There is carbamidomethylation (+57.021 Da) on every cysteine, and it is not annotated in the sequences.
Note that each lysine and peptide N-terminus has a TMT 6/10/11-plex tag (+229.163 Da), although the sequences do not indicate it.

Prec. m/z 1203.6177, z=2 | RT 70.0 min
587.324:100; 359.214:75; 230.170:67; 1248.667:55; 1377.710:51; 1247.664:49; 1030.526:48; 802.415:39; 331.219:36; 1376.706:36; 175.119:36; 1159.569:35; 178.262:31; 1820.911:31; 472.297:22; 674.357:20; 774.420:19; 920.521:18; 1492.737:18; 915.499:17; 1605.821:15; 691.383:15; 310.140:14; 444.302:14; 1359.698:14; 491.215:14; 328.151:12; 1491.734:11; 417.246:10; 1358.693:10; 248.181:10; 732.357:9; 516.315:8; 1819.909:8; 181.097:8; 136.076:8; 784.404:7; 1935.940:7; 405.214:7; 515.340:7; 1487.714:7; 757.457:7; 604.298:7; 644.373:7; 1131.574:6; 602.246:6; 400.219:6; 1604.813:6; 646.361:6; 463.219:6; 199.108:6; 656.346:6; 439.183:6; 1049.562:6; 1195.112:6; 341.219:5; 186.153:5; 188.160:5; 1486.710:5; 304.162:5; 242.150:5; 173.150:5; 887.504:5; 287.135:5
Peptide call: ELDSQLDEPTEYIQVLER
Confidence: 99%
Next best: n/a
Modified residues: only the fixed ones
Intensity explained: 87%
Cleavages seen: 16 of 17
Fragment matches:
587.324:100 (b3); 359.214:75 (b1); 230.170:67 (whole tag); 1248.667:55 (y10 isotope); 1377.710:51 (y11 isotope); 1247.664:49 (y10); 1030.526:48 (b7); 802.415:39 (b5); 331.219:36 (a1); 1376.706:36 (y11); 175.119:36 (y1); 1159.569:35 (b8); 178.262:31 (?); 1820.911:31 (?); 472.297:22 (b2); 674.357:20 (b4); 774.420:19 (a5); 920.521:18 (y7); 1492.737:18 (y12 isotope); 915.499:17 (b6); 1605.821:15 (?); 691.383:15 (?); 310.140:14 (internal EPT-H2O); 444.302:14 (a2); 1359.698:14 (y11-H2O isotope); 491.215:14 (internal PTEY); 328.151:12 (internal EPT); 1491.734:11 (y12); 417.246:10 (y3); 1358.693:10 (y11-H2O); 248.181:10 (?); 732.357:9 (internal PTEYIQ); 516.315:8 (y4); 1819.909:8 (y15); 181.097:8 (internal PT-H2O); 136.076:8 (imm(Y)); 784.404:7 (b5-H2O); 1935.940:7 (?); 405.214:7 (internal YIQ); 515.340:7 (?); 1487.714:7 (b11 isotope); 757.457:7 (y6); 604.298:7 (internal PTEYI); 644.373:7 (y5); 1131.574:6 (a8); 602.246:6 (?); 400.219:6 (y3-NH3); 1604.813:6 (y13); 646.361:6 (a4); 463.219:6 (?); 199.108:6 (internal PT); 656.346:6 (b4-H2O); 439.183:6 (?); 1049.562:6 (y8); 1195.112:6 (parent-NH3 2+); 341.219:5 (internal IQV); 186.153:5 (?); 188.160:5 (?); 1486.710:5 (b11); 304.162:5 (y2); 242.150:5 (internal QL); 173.150:5 (?); 887.504:5 (a6); 287.135:5 (y2-NH3)

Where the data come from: Taxonomy: Cricetulus griseus. Conditions of this sample: tmt channels: CHO-K1-IgG cells, CHL-YN-IgG cells, lung tissue (triplicates); fraction: 24. The peptides result from digestion with trypsin. Measured on Orbitrap Fusion Lumos (HCD).